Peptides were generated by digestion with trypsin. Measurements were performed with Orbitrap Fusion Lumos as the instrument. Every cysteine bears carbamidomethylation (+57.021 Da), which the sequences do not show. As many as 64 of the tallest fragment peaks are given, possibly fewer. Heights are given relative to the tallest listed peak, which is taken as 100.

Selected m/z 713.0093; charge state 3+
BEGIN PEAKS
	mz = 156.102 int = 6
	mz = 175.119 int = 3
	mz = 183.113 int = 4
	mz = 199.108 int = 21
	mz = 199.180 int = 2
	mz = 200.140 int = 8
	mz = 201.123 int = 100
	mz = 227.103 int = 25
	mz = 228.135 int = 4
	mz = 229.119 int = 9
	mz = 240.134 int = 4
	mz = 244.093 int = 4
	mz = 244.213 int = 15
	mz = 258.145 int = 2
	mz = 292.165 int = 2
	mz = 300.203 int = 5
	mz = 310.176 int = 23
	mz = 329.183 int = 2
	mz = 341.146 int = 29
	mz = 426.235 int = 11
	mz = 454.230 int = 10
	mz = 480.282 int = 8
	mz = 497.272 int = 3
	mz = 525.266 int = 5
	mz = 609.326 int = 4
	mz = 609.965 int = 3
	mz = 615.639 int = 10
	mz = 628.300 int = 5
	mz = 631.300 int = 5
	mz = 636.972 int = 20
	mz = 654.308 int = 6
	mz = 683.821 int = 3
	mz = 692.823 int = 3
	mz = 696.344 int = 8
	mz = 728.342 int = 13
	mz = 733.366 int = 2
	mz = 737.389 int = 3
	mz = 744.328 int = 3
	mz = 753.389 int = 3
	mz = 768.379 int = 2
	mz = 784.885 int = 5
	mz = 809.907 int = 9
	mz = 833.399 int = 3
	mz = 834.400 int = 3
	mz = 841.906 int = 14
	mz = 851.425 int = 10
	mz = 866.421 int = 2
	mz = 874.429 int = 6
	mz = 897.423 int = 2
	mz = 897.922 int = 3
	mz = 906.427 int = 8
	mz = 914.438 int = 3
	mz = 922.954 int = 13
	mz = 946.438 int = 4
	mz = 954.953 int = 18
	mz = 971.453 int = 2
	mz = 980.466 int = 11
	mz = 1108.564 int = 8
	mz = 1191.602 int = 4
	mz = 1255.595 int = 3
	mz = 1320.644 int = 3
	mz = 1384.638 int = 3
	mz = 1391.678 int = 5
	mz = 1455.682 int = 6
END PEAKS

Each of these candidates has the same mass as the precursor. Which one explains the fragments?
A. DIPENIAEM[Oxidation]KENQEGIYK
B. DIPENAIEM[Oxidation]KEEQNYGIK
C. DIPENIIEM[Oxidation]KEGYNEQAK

It is A, DIPENIAEM[Oxidation]KENQEGIYK. In terms of matched b and y ions, the counts are 18 for A, 14 for B and 7 for C.

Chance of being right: 0.99
What each peak is:
mz,ion
310.176,y2
480.282,y4
609.326,y5
737.389,y6
851.425,y7
980.466,y8
1108.564,y9
1255.595,y10
628.300,y10²⁺
1384.638,y11
692.823,y11²⁺
1455.682,y12
728.342,y12²⁺
784.885,y13²⁺
841.906,y14²⁺
906.427,y15²⁺
954.953,y16²⁺
636.972,y16³⁺
229.119,b2
292.165,y2-H2O
834.400,y7-NH3
1191.602,y10-CH4SO
1320.644,y11-CH4SO
683.821,y11-H2O²⁺
1391.678,y12-CH4SO
696.344,y12-CH4SO²⁺
809.907,y14-CH4SO²⁺
874.429,y15-CH4SO²⁺
897.423,y15-H2O²⁺
897.922,y15-NH3²⁺
922.954,y16-CH4SO²⁺
946.438,y16-NH3²⁺
201.123,a2
199.108,PE-CO internal
200.140,NI-CO internal
227.103,PE internal
228.135,NI internal
240.134,KE-H2O internal
244.093,EN internal
258.145,KE internal
341.146,PEN internal
454.230,IPEN internal
525.266,PENIA internal
654.308,PENIAE internal